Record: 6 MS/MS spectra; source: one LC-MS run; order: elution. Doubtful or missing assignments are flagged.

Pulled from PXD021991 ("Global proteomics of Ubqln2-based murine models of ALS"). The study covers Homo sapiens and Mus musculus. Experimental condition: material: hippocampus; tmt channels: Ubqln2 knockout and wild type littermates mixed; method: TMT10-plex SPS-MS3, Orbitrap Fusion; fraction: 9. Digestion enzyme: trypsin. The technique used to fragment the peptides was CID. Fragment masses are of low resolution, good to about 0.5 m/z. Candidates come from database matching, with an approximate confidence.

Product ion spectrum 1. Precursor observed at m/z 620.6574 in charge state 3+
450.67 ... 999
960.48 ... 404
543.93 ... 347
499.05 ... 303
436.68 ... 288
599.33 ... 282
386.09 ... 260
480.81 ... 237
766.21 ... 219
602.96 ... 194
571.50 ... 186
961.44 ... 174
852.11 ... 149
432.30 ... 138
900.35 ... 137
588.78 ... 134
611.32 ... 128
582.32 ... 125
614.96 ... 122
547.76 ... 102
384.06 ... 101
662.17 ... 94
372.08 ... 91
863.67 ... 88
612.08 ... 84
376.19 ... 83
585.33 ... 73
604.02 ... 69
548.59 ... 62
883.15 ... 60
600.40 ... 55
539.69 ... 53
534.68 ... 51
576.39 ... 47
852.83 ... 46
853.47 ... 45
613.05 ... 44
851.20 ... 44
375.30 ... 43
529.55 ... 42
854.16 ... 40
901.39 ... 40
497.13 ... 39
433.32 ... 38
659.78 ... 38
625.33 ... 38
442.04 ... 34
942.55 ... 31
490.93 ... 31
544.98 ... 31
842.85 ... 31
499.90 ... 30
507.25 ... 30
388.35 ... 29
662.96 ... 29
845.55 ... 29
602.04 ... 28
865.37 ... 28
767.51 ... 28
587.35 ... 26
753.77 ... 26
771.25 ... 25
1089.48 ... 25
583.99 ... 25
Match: [+229.1629]-QRQEEPPPGPQRPD
Match probability: 0.85
Also possible: something unlisted (0.15)
Assigned peaks:
450.67 ... 999 <b5^2>
960.48 ... 404 <y9>
543.93 ... 347 <b12^3>
499.05 ... 303 <b6^2>
436.68 ... 288 <?>
599.33 ... 282 <?>
386.09 ... 260 <b4^2>
480.81 ... 237 <y9^2>
766.21 ... 219 <y7>
602.96 ... 194 <?>
571.50 ... 186 <?>
961.44 ... 174 <y9 isotope>
852.11 ... 149 <?>
432.30 ... 138 <y8^2>
900.35 ... 137 <b5>
588.78 ... 134 <?>
611.32 ... 128 <?>
582.32 ... 125 <?>
614.96 ... 122 <?>
547.76 ... 102 <b7^2>
384.06 ... 101 <y7^2>
662.17 ... 94 <?>
372.08 ... 91 <?>
863.67 ... 88 <?>
612.08 ... 84 <?>
376.19 ... 83 <?>
585.33 ... 73 <?>
604.02 ... 69 <?>
548.59 ... 62 <?>
883.15 ... 60 <?>
600.40 ... 55 <?>
539.69 ... 53 <?>
534.68 ... 51 <?>
576.39 ... 47 <?>
852.83 ... 46 <?>
853.47 ... 45 <?>
613.05 ... 44 <?>
851.20 ... 44 <?>
375.30 ... 43 <?>
529.55 ... 42 <?>
854.16 ... 40 <?>
901.39 ... 40 <b5 isotope>
497.13 ... 39 <?>
433.32 ... 38 <?>
659.78 ... 38 <?>
625.33 ... 38 <?>
442.04 ... 34 <?>
942.55 ... 31 <?>
490.93 ... 31 <?>
544.98 ... 31 <?>
842.85 ... 31 <?>
499.90 ... 30 <?>
507.25 ... 30 <?>
388.35 ... 29 <?>
662.96 ... 29 <?>
845.55 ... 29 <?>
602.04 ... 28 <?>
865.37 ... 28 <?>
767.51 ... 28 <?>
587.35 ... 26 <?>
753.77 ... 26 <?>
771.25 ... 25 <b4>
1089.48 ... 25 <y10>
583.99 ... 25 <?>

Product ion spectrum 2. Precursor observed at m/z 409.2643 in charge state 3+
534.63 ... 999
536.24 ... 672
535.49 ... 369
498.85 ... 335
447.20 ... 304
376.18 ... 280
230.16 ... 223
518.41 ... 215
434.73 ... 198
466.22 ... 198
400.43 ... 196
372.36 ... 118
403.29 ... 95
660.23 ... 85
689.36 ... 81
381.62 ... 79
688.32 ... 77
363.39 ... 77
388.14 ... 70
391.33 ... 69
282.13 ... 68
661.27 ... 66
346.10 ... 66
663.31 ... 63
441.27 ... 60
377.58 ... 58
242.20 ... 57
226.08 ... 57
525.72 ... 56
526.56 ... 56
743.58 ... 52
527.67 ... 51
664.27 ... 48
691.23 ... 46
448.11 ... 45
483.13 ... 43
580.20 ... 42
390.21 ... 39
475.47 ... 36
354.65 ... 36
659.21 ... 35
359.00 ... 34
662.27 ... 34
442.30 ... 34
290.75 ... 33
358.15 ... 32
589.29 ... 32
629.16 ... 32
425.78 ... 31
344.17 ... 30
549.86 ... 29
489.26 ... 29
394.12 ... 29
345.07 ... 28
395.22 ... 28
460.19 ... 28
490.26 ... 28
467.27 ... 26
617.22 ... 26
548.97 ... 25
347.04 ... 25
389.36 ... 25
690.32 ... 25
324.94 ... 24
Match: [+229.1629]-PRPQAAK[+229.1629]
Match probability: 0.95
Assigned peaks:
534.63 ... 999 <?>
536.24 ... 672 <?>
535.49 ... 369 <?>
498.85 ... 335 <?>
447.20 ... 304 <y2>
376.18 ... 280 <y1>
230.16 ... 223 <?>
518.41 ... 215 <y3>
434.73 ... 198 <?>
466.22 ... 198 <b2-NH3>
400.43 ... 196 <?>
372.36 ... 118 <y5^2>
403.29 ... 95 <precursor-H2O^3>
660.23 ... 85 <?>
689.36 ... 81 <?>
381.62 ... 79 <?>
688.32 ... 77 <?>
363.39 ... 77 <?>
388.14 ... 70 <?>
391.33 ... 69 <?>
282.13 ... 68 <?>
661.27 ... 66 <?>
346.10 ... 66 <?>
663.31 ... 63 <?>
441.27 ... 60 <?>
377.58 ... 58 <?>
242.20 ... 57 <?>
226.08 ... 57 <?>
525.72 ... 56 <?>
526.56 ... 56 <?>
743.58 ... 52 <?>
527.67 ... 51 <?>
664.27 ... 48 <?>
691.23 ... 46 <?>
448.11 ... 45 <y2 isotope>
483.13 ... 43 <?>
580.20 ... 42 <?>
390.21 ... 39 <?>
475.47 ... 36 <?>
354.65 ... 36 <?>
659.21 ... 35 <?>
359.00 ... 34 <?>
662.27 ... 34 <?>
442.30 ... 34 <?>
290.75 ... 33 <?>
358.15 ... 32 <?>
589.29 ... 32 <?>
629.16 ... 32 <?>
425.78 ... 31 <?>
344.17 ... 30 <?>
549.86 ... 29 <?>
489.26 ... 29 <?>
394.12 ... 29 <?>
345.07 ... 28 <?>
395.22 ... 28 <?>
460.19 ... 28 <?>
490.26 ... 28 <?>
467.27 ... 26 <b2-NH3 isotope>
617.22 ... 26 <?>
548.97 ... 25 <?>
347.04 ... 25 <?>
389.36 ... 25 <?>
690.32 ... 25 <?>
324.94 ... 24 <?>

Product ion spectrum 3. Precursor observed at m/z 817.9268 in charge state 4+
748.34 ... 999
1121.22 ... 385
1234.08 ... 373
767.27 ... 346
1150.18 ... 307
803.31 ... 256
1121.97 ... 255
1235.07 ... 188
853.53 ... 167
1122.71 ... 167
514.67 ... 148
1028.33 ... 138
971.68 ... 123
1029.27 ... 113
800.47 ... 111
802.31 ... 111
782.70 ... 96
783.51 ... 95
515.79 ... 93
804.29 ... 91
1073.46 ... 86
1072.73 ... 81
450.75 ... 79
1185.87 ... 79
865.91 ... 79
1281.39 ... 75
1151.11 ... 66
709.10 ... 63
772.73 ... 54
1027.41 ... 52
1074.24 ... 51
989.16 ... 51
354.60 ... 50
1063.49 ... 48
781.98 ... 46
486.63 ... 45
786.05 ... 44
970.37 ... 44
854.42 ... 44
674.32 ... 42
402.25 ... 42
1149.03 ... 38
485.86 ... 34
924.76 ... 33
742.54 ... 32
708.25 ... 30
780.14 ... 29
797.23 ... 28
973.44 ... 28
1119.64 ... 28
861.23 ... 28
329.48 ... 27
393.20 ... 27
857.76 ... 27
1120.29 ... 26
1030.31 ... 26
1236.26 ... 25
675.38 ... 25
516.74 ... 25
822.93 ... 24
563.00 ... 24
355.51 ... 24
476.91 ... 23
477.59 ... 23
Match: [+229.1629]-Q[+0.9840]TSQQPAGPPAQQRPPPQGGPPQPGPGPQR
Match probability: 0.25
Also possible: [+229.1629]-QTSQQ[+0.9840]PAGPPAQQRPPPQGGPPQPGPGPQR (0.25); [+229.1629]-QTSQ[+0.9840]QPAGPPAQQRPPPQGGPPQPGPGPQR (0.15); [+229.1629]-QTSQQPAGPPAQQ[+0.9840]RPPPQGGPPQPGPGPQR (0.10); something unlisted (0.25)
Assigned peaks for the first candidate:
748.34 ... 999 <?>
1121.22 ... 385 <y22^2>
1234.08 ... 373 <y25^2>
767.27 ... 346 <?>
1150.18 ... 307 <?>
803.31 ... 256 <b5>
1121.97 ... 255 <?>
1235.07 ... 188 <?>
853.53 ... 167 <b14^2>
1122.71 ... 167 <?>
514.67 ... 148 <b8^2>
1028.33 ... 138 <b8>
971.68 ... 123 <?>
1029.27 ... 113 <b8 isotope>
800.47 ... 111 <?>
802.31 ... 111 <?>
782.70 ... 96 <y16^2>
783.51 ... 95 <?>
515.79 ... 93 <?>
804.29 ... 91 <b5 isotope>
1073.46 ... 86 <?>
1072.73 ... 81 <y21^2>
450.75 ... 79 <?>
1185.87 ... 79 <?>
865.91 ... 79 <?>
1281.39 ... 75 <?>
1151.11 ... 66 <?>
709.10 ... 63 <?>
772.73 ... 54 <?>
1027.41 ... 52 <?>
1074.24 ... 51 <?>
989.16 ... 51 <?>
354.60 ... 50 <?>
1063.49 ... 48 <?>
781.98 ... 46 <?>
486.63 ... 45 <?>
786.05 ... 44 <?>
970.37 ... 44 <?>
854.42 ... 44 <?>
674.32 ... 42 <?>
402.25 ... 42 <?>
1149.03 ... 38 <?>
485.86 ... 34 <?>
924.76 ... 33 <?>
742.54 ... 32 <?>
708.25 ... 30 <y7>
780.14 ... 29 <?>
797.23 ... 28 <?>
973.44 ... 28 <?>
1119.64 ... 28 <?>
861.23 ... 28 <?>
329.48 ... 27 <?>
393.20 ... 27 <?>
857.76 ... 27 <?>
1120.29 ... 26 <?>
1030.31 ... 26 <?>
1236.26 ... 25 <?>
675.38 ... 25 <?>
516.74 ... 25 <?>
822.93 ... 24 <?>
563.00 ... 24 <?>
355.51 ... 24 <?>
476.91 ... 23 <?>
477.59 ... 23 <?>

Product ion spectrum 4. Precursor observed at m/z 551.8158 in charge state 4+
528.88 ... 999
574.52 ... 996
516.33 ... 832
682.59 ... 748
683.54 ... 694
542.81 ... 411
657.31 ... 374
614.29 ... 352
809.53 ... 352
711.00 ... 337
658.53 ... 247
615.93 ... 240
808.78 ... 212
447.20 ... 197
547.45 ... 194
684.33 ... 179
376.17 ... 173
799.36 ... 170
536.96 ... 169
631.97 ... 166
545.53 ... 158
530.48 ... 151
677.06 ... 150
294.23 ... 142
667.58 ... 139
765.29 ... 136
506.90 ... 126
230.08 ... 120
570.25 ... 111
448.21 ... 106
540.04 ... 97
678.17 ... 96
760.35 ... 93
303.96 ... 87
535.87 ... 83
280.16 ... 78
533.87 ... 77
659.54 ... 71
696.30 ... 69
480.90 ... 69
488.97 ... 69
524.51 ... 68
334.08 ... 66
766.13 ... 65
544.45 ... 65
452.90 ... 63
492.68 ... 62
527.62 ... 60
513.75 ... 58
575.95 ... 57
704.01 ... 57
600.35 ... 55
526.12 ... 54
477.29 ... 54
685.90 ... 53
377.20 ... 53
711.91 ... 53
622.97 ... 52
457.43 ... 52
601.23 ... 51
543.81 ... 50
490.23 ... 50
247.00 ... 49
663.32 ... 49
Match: [+229.1629]-SNRPVSADGNYRPLAK[+229.1629] with an M+1 precursor
Match probability: 0.99
Assigned peaks:
528.88 ... 999 <b8^2>
574.52 ... 996 <y8^2>
516.33 ... 832 <b12^3>
682.59 ... 748 <?>
683.54 ... 694 <?>
542.81 ... 411 <?>
657.31 ... 374 <y4>
614.29 ... 352 <b10^2>
809.53 ... 352 <?>
711.00 ... 337 <y11^2>
658.53 ... 247 <?>
615.93 ... 240 <?>
808.78 ... 212 <y13^2>
447.20 ... 197 <y2>
547.45 ... 194 <?>
684.33 ... 179 <?>
376.17 ... 173 <y1>
799.36 ... 170 <?>
536.96 ... 169 <?>
631.97 ... 166 <y9^2>
545.53 ... 158 <?>
530.48 ... 151 <?>
677.06 ... 150 <?>
294.23 ... 142 <b3^2>
667.58 ... 139 <y10^2>
765.29 ... 136 <?>
506.90 ... 126 <?>
230.08 ... 120 <?>
570.25 ... 111 <b3-NH3>
448.21 ... 106 <?>
540.04 ... 97 <?>
678.17 ... 96 <?>
760.35 ... 93 <y12^2>
303.96 ... 87 <?>
535.87 ... 83 <?>
280.16 ... 78 <?>
533.87 ... 77 <?>
659.54 ... 71 <?>
696.30 ... 69 <?>
480.90 ... 69 <?>
488.97 ... 69 <?>
524.51 ... 68 <?>
334.08 ... 66 <?>
766.13 ... 65 <?>
544.45 ... 65 <?>
452.90 ... 63 <?>
492.68 ... 62 <?>
527.62 ... 60 <?>
513.75 ... 58 <?>
575.95 ... 57 <?>
704.01 ... 57 <?>
600.35 ... 55 <?>
526.12 ... 54 <?>
477.29 ... 54 <?>
685.90 ... 53 <?>
377.20 ... 53 <y1 isotope>
711.91 ... 53 <?>
622.97 ... 52 <?>
457.43 ... 52 <?>
601.23 ... 51 <?>
543.81 ... 50 <?>
490.23 ... 50 <?>
247.00 ... 49 <?>
663.32 ... 49 <?>

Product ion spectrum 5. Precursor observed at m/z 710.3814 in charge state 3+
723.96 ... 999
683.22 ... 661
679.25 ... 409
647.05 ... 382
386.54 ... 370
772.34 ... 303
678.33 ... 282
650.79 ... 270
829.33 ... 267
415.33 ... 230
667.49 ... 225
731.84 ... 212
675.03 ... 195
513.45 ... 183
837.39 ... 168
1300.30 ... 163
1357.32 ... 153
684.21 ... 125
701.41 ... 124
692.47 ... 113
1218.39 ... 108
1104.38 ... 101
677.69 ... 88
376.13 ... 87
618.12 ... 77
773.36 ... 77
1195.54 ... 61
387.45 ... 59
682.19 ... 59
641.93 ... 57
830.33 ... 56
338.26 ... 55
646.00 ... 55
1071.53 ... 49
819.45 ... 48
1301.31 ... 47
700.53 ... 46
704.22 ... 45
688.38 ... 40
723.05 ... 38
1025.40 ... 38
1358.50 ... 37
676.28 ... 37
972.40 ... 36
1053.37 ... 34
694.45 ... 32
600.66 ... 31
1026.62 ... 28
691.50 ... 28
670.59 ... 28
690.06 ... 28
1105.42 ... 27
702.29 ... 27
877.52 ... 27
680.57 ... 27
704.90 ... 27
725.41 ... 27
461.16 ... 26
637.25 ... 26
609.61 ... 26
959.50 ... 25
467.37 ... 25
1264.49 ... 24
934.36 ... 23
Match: [+229.1629]-GPP[+15.9949]GEPGPP[+15.9949]GPVGPP[+15.9949]GEK[+229.1629]
Match probability: 0.25
Also possible: [+229.1629]-GPPGEP[+15.9949]GPP[+15.9949]GPVGPP[+15.9949]GEK[+229.1629] (0.10); something unlisted (0.65)
Assigned peaks for the first candidate:
723.96 ... 999 <y13^2>
683.22 ... 661 <b5>
679.25 ... 409 <b13^2>
647.05 ... 382 <y11^2>
386.54 ... 370 <y5^2>
772.34 ... 303 <y5>
678.33 ... 282 <?>
650.79 ... 270 <b12^2>
829.33 ... 267 <y6>
415.33 ... 230 <y6^2>
667.49 ... 225 <?>
731.84 ... 212 <?>
675.03 ... 195 <?>
513.45 ... 183 <y8^2>
837.39 ... 168 <b7>
1300.30 ... 163 <?>
1357.32 ... 153 <?>
684.21 ... 125 <b5 isotope>
701.41 ... 124 <?>
692.47 ... 113 <?>
1218.39 ... 108 <?>
1104.38 ... 101 <b10>
677.69 ... 88 <?>
376.13 ... 87 <y1>
618.12 ... 77 <?>
773.36 ... 77 <y5 isotope>
1195.54 ... 61 <y10>
387.45 ... 59 <?>
682.19 ... 59 <?>
641.93 ... 57 <?>
830.33 ... 56 <y6 isotope>
338.26 ... 55 <y4^2>
646.00 ... 55 <?>
1071.53 ... 49 <?>
819.45 ... 48 <?>
1301.31 ... 47 <?>
700.53 ... 46 <?>
704.22 ... 45 <?>
688.38 ... 40 <?>
723.05 ... 38 <?>
1025.40 ... 38 <y8>
1358.50 ... 37 <?>
676.28 ... 37 <?>
972.40 ... 36 <?>
1053.37 ... 34 <?>
694.45 ... 32 <?>
600.66 ... 31 <?>
1026.62 ... 28 <?>
691.50 ... 28 <?>
670.59 ... 28 <?>
690.06 ... 28 <?>
1105.42 ... 27 <b10 isotope>
702.29 ... 27 <?>
877.52 ... 27 <b17^2>
680.57 ... 27 <?>
704.90 ... 27 <?>
725.41 ... 27 <?>
461.16 ... 26 <?>
637.25 ... 26 <?>
609.61 ... 26 <?>
959.50 ... 25 <?>
467.37 ... 25 <?>
1264.49 ... 24 <?>
934.36 ... 23 <b8>

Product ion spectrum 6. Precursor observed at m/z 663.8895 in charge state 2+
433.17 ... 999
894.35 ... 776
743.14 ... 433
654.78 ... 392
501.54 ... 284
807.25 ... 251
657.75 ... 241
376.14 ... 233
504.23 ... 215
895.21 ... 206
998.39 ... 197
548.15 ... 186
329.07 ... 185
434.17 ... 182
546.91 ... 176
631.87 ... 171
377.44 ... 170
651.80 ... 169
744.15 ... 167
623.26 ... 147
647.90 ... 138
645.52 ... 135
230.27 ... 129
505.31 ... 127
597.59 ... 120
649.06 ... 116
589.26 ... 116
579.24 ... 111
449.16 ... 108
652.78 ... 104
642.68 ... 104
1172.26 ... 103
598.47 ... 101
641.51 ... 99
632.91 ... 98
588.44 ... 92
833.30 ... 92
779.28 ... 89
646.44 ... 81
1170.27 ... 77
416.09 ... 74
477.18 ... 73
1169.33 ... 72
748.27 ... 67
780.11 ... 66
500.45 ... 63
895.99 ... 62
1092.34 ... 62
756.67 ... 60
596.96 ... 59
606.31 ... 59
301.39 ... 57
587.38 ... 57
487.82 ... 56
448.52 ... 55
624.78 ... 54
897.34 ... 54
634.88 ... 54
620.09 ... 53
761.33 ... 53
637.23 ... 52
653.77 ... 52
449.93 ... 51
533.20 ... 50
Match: [+229.1629]-VSYSLN[+0.9840]GK[+229.1629]
Match probability: 0.98
Assigned peaks:
433.17 ... 999 <y2>
894.35 ... 776 <b6>
743.14 ... 433 <?>
654.78 ... 392 <precursor-H2O^2>
501.54 ... 284 <?>
807.25 ... 251 <?>
657.75 ... 241 <?>
376.14 ... 233 <y1>
504.23 ... 215 <?>
895.21 ... 206 <b6 isotope>
998.39 ... 197 <y7>
548.15 ... 186 <y3>
329.07 ... 185 <b1>
434.17 ... 182 <y2 isotope>
546.91 ... 176 <?>
631.87 ... 171 <?>
377.44 ... 170 <?>
651.80 ... 169 <?>
744.15 ... 167 <?>
623.26 ... 147 <?>
647.90 ... 138 <?>
645.52 ... 135 <?>
230.27 ... 129 <?>
505.31 ... 127 <?>
597.59 ... 120 <?>
649.06 ... 116 <?>
589.26 ... 116 <?>
579.24 ... 111 <b3>
449.16 ... 108 <?>
652.78 ... 104 <?>
642.68 ... 104 <?>
1172.26 ... 103 <?>
598.47 ... 101 <?>
641.51 ... 99 <?>
632.91 ... 98 <?>
588.44 ... 92 <?>
833.30 ... 92 <?>
779.28 ... 89 <b5>
646.44 ... 81 <?>
1170.27 ... 77 <?>
416.09 ... 74 <?>
477.18 ... 73 <?>
1169.33 ... 72 <?>
748.27 ... 67 <y5>
780.11 ... 66 <?>
500.45 ... 63 <?>
895.99 ... 62 <?>
1092.34 ... 62 <?>
756.67 ... 60 <?>
596.96 ... 59 <?>
606.31 ... 59 <?>
301.39 ... 57 <?>
587.38 ... 57 <?>
487.82 ... 56 <?>
448.52 ... 55 <?>
624.78 ... 54 <?>
897.34 ... 54 <?>
634.88 ... 54 <?>
620.09 ... 53 <?>
761.33 ... 53 <b5-H2O>
637.23 ... 52 <?>
653.77 ... 52 <?>
449.93 ... 51 <?>
533.20 ... 50 <?>